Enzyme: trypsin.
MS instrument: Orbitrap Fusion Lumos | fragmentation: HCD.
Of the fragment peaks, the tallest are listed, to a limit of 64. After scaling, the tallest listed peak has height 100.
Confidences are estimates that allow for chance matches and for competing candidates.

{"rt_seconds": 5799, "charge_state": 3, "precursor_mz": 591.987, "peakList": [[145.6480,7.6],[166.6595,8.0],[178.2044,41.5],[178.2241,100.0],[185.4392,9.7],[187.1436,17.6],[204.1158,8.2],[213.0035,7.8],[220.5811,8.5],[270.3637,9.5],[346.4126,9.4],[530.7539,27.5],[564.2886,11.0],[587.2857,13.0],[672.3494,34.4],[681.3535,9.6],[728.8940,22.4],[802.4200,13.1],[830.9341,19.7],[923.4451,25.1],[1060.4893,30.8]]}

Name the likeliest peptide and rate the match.
LGFLGLLHMEVFNQR - confident

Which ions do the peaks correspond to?
564.2886: y4, 923.4451: y7, 1060.4893: y8, 530.7539: y8^2, 587.2857: y9^2, 672.3494: y11^2, 728.8940: y12^2, 802.4200: y13^2, 830.9341: y14^2